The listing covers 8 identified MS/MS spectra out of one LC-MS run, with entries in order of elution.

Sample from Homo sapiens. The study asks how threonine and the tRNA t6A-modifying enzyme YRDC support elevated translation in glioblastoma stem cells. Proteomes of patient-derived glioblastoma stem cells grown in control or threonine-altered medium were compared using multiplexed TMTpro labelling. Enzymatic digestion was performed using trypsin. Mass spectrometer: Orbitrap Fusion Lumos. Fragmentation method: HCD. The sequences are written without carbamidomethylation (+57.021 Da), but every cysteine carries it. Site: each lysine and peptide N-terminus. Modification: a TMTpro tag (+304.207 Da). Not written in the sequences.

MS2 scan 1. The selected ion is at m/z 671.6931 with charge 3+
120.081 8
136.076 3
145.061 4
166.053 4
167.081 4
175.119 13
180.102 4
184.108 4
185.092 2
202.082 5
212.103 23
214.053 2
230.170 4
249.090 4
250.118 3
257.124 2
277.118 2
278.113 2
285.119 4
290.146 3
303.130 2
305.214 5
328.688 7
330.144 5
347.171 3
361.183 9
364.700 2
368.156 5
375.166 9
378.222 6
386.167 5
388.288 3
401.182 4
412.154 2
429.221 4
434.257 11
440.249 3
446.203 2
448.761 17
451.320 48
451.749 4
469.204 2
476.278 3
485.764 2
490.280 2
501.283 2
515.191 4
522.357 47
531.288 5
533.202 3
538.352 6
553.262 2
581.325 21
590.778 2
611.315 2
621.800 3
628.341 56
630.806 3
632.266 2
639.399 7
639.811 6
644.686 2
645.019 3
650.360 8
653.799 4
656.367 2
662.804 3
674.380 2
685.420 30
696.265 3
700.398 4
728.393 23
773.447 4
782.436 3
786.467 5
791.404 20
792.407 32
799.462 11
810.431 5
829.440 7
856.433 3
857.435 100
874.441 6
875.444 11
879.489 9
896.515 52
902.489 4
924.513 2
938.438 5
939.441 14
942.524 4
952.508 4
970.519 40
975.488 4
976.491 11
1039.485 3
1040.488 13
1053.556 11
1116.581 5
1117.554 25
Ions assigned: [(451.320, "y1"), (522.357, "y2"), (685.420, "y3"), (799.462, "y4"), (896.515, "y5"), (448.761, "y5²⁺"), (434.257, "b1"), (581.325, "b2"), (728.393, "b3"), (857.435, "b4"), (970.519, "b5"), (1117.554, "b6"), (782.436, "y4-NH3"), (879.489, "y5-NH3"), (440.249, "y5-NH3²⁺"), (952.508, "b5-H2O"), (1053.556, "b6-CH4SO"), (700.398, "a3"), (829.440, "a4"), (942.524, "a5"), (650.360, "precursor-CH4SO³⁺"), (184.108, "internal PN-CO"), (212.103, "internal PN"), (250.118, "internal NY-CO"), (277.118, "internal FE"), (278.113, "internal NY"), (375.166, "internal PNY"), (446.203, "internal PNYA"), (120.081, "imm. F"), (136.076, "imm. Y"), (305.214, "intact tag")]
Shortlist: {"EFFEIM[+15.9949]PNYAK": "very strong"}
Measured neutral mass: 2012.057 Da

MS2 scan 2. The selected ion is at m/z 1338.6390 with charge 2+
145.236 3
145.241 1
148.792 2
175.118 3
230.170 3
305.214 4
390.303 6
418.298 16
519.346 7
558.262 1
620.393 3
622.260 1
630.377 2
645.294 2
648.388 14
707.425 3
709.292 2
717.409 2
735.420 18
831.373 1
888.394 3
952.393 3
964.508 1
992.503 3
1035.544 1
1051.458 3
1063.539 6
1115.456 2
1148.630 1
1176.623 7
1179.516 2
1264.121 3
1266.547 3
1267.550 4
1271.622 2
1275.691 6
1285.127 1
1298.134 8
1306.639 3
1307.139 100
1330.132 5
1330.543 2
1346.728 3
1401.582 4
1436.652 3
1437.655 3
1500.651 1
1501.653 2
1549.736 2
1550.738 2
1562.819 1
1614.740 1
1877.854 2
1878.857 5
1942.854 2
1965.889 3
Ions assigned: [(175.118, "y1"), (622.260, "y5"), (709.292, "y6"), (952.393, "y8"), (1115.456, "y9"), (1330.543, "y11"), (1401.582, "y12"), (1500.651, "y13"), (418.298, "b1"), (519.346, "b2"), (648.388, "b3"), (735.420, "b4"), (992.503, "b6"), (1063.539, "b7"), (1176.623, "b8"), (1275.691, "b9"), (1346.728, "b10"), (558.262, "y5-CH4SO"), (645.294, "y6-CH4SO"), (831.373, "y7-CH4SO"), (888.394, "y8-CH4SO"), (1051.458, "y9-CH4SO"), (1179.516, "y10-CH4SO"), (1266.547, "y11-CH4SO"), (1436.652, "y13-CH4SO"), (1549.736, "y14-CH4SO"), (1877.854, "y17-CH4SO"), (630.377, "b3-H2O"), (717.409, "b4-H2O"), (390.303, "a1"), (620.393, "a3"), (707.425, "a4"), (964.508, "a6"), (1035.544, "a7"), (1148.630, "a8"), (1306.639, "precursor-CH4SO²⁺"), (1330.132, "precursor-NH3²⁺"), (305.214, "intact tag"), (1267.550, "y11-CH4SO 13C"), (1437.655, "y13-CH4SO 13C"), (1501.653, "y13 13C"), (1550.738, "y14-CH4SO 13C")]
Shortlist: {"LTESPCALVASQYGWSGNM[+15.9949]ER": "very strong"}
Measured neutral mass: 2675.263 Da

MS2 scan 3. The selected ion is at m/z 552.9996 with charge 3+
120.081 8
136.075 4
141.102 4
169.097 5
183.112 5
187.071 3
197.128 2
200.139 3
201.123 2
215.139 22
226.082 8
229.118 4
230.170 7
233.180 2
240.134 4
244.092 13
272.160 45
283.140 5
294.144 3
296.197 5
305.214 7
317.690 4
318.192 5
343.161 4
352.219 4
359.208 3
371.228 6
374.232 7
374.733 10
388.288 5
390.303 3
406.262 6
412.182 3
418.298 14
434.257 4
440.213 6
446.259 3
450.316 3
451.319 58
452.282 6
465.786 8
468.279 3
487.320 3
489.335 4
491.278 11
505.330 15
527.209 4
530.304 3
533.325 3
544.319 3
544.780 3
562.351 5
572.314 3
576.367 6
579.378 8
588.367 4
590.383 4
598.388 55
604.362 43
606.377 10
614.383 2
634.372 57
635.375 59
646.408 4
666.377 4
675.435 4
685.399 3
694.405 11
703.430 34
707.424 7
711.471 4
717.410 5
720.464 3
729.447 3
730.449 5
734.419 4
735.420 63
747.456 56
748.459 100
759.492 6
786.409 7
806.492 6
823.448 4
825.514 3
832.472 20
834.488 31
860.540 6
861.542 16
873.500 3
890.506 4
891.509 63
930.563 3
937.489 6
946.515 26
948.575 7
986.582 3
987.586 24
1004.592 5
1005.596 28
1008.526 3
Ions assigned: [(451.319, "y1"), (598.388, "y2"), (711.471, "y3"), (825.514, "y4"), (434.257, "b1"), (491.278, "b2"), (604.362, "b3"), (703.430, "b4"), (832.472, "b5"), (946.515, "b6"), (406.262, "a1"), (576.367, "a3"), (675.435, "a4"), (343.161, "internal VEN"), (120.081, "imm. F"), (305.214, "intact tag")]
Shortlist: {"EGIVENLFK": "very strong"}
Measured neutral mass: 1655.977 Da

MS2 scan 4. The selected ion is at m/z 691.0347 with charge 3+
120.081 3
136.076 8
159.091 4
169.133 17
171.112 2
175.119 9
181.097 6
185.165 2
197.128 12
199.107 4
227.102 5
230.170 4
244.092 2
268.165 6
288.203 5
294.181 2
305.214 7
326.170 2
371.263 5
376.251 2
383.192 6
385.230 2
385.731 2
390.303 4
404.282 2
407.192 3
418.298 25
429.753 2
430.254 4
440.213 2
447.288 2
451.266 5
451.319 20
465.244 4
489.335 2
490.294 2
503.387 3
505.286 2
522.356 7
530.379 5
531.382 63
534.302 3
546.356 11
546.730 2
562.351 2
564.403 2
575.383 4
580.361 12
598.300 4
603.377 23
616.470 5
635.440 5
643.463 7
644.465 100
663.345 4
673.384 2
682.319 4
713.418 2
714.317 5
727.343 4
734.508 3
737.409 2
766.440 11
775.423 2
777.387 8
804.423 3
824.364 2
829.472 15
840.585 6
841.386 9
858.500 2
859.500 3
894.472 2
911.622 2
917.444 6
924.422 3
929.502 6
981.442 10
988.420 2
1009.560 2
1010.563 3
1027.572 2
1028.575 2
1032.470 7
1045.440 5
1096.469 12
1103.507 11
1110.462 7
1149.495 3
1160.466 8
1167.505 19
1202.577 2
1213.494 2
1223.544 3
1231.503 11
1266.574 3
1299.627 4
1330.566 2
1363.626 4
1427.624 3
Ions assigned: [(175.119, "y1"), (288.203, "y2"), (451.266, "y3"), (598.300, "y4"), (727.343, "y5"), (841.386, "y6"), (988.420, "y7"), (1045.440, "y8"), (1160.466, "y9"), (1231.503, "y10"), (1330.566, "y11"), (1427.624, "y12"), (714.317, "y12²⁺"), (418.298, "b1"), (531.382, "b2"), (644.465, "b3"), (840.585, "b5"), (911.622, "b6"), (534.302, "y4-CH4SO"), (663.345, "y5-CH4SO"), (777.387, "y6-CH4SO"), (824.364, "y6-NH3"), (924.422, "y7-CH4SO"), (981.442, "y8-CH4SO"), (1096.469, "y9-CH4SO"), (1167.505, "y10-CH4SO"), (1213.494, "y10-H2O"), (1266.574, "y11-CH4SO"), (1363.626, "y12-CH4SO"), (682.319, "y12-CH4SO²⁺"), (390.303, "a1"), (503.387, "a2"), (616.470, "a3"), (169.133, "internal PV-CO"), (171.112, "internal VA"), (197.128, "internal PV"), (244.092, "internal NE"), (268.165, "internal PVA"), (383.192, "internal PVAD"), (440.213, "internal PVADG"), (136.076, "imm. Y"), (305.214, "intact tag")]
Shortlist: {"LLIPVADGM[+15.9949]NEM[+15.9949]YLR": "very strong"}
Measured neutral mass: 2070.082 Da

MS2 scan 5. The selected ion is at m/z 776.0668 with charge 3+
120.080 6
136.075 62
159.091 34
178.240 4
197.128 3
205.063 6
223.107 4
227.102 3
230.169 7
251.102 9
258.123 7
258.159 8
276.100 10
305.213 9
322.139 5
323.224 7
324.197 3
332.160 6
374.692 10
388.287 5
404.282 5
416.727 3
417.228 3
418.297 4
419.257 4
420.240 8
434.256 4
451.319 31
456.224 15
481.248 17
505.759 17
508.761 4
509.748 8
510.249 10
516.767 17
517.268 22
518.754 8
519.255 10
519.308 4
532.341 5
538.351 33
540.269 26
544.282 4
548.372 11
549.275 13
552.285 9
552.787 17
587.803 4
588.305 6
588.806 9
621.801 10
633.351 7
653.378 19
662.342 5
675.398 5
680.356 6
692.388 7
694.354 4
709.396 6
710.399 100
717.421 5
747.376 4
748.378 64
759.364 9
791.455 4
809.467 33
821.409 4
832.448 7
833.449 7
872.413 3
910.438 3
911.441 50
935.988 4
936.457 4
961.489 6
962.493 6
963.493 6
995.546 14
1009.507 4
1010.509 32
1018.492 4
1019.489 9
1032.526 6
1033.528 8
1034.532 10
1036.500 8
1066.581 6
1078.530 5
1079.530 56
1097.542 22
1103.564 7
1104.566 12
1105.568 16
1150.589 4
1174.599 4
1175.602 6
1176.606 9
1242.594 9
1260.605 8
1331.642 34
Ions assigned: [(451.319, "y1"), (538.351, "y2"), (653.378, "y3"), (710.399, "y4"), (809.467, "y5"), (995.546, "y6"), (1066.581, "y7"), (420.240, "b1"), (519.308, "b2"), (633.351, "b3"), (748.378, "b4"), (911.441, "b5"), (1010.509, "b6"), (1097.542, "b7"), (1260.605, "b8"), (1331.642, "b9"), (692.388, "y4-H2O"), (791.455, "y5-H2O"), (1079.530, "b7-H2O"), (1242.594, "b8-H2O"), (223.107, "internal SY-CO"), (251.102, "internal SY"), (258.123, "internal AW"), (322.139, "internal SYA"), (136.075, "imm. Y"), (159.091, "imm. W"), (305.213, "intact tag")]
Shortlist: {"DVNDYVSYAWVGDSK": "very strong"}
Measured neutral mass: 2325.179 Da

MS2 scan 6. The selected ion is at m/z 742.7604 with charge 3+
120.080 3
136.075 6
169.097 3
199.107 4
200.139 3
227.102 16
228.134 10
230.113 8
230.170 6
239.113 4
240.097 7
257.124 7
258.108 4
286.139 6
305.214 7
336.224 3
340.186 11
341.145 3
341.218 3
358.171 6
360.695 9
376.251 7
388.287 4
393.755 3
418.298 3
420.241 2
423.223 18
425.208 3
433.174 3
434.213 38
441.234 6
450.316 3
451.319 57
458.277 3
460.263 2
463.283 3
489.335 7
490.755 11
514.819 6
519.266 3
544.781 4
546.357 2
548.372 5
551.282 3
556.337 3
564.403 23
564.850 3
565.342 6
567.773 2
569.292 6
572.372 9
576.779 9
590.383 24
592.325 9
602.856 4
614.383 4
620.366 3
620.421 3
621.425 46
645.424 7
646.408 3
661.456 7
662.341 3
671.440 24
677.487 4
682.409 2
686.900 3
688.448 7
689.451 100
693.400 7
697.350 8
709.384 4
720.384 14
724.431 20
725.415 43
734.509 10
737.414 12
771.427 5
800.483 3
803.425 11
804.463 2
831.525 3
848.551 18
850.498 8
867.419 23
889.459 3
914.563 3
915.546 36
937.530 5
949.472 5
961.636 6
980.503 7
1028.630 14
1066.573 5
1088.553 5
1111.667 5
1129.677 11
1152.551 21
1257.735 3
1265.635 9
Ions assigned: [(451.319, "y1"), (564.403, "y2"), (621.425, "y3"), (734.509, "y4"), (848.551, "y5"), (961.636, "y6"), (463.283, "b2"), (592.325, "b3"), (720.384, "b4"), (867.419, "b5"), (980.503, "b6"), (1152.551, "b8"), (1265.635, "b9"), (831.525, "y5-NH3"), (803.425, "b5-CH4SO"), (1088.553, "b8-CH4SO"), (286.139, "internal IGD"), (341.218, "internal IIN"), (433.174, "internal M[+15.9949]IGD"), (305.214, "intact tag")]
Shortlist: {"SAEQM[+15.9949]IGDIINLGLK": "very strong"}
Measured neutral mass: 2225.259 Da

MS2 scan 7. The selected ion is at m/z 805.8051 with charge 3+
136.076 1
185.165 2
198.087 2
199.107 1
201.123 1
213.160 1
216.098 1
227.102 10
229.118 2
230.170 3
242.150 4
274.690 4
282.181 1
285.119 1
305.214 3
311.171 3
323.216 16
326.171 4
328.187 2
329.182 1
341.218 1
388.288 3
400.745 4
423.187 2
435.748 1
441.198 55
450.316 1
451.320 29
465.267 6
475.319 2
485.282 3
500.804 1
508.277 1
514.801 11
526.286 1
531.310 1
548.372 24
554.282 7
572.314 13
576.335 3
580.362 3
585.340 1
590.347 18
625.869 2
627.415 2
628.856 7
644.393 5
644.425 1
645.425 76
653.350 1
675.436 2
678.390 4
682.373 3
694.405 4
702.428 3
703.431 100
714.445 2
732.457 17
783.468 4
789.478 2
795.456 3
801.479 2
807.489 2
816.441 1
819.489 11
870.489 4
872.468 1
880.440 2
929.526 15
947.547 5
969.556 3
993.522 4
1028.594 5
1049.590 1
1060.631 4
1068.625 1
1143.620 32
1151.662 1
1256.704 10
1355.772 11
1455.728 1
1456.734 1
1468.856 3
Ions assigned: [(451.320, "y1"), (548.372, "y2"), (274.690, "y2²⁺"), (645.425, "y3"), (323.216, "y3²⁺"), (732.457, "y4"), (819.489, "y5"), (947.547, "y6"), (1060.631, "y7"), (694.405, "y10²⁺"), (475.319, "b2"), (590.347, "b3"), (703.431, "b4"), (929.526, "b6"), (1028.594, "b7"), (1143.620, "b8"), (1256.704, "b9"), (1355.772, "b10"), (1468.856, "b11"), (627.415, "y3-H2O"), (714.445, "y4-H2O"), (801.479, "y5-H2O"), (465.267, "y6-H2O²⁺"), (675.436, "a4"), (185.165, "internal LV-CO"), (198.087, "internal QS-H2O"), (199.107, "internal PE-CO"), (201.123, "internal LD-CO"), (213.160, "internal LV"), (216.098, "internal QS"), (227.102, "internal PE"), (229.118, "internal LD"), (242.150, "internal IQ"), (311.171, "internal IQS-H2O"), (326.171, "internal DIP"), (328.187, "internal VDL"), (329.182, "internal IQS"), (341.218, "internal VIQ"), (441.198, "internal PEVD"), (554.282, "internal PEVDL"), (653.350, "internal PEVDLV"), (305.214, "intact tag")]
Shortlist: {"GLDIPEVDLVIQSSPPK": "very strong"}
Measured neutral mass: 2414.393 Da

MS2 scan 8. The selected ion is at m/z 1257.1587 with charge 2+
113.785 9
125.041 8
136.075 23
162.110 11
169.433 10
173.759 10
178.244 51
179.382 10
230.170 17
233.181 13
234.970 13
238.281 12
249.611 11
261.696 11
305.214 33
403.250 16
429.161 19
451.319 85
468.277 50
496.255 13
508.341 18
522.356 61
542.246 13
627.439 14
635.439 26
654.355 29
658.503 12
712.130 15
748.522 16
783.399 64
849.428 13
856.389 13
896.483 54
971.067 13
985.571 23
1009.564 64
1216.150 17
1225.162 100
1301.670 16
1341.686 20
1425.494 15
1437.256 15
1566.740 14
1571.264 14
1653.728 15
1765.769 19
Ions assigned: [(451.319, "y1"), (522.356, "y2"), (635.439, "y3"), (748.522, "y4"), (1341.686, "y9"), (468.277, "b1"), (654.355, "b2"), (783.399, "b3"), (896.483, "b4"), (1009.564, "b5"), (1301.670, "b7"), (1225.162, "precursor-CH4SO²⁺"), (136.075, "imm. Y"), (305.214, "intact tag")]
Shortlist: {"YWELIYEDSM[+15.9949]DLIAK": "very strong"}
Measured neutral mass: 2512.303 Da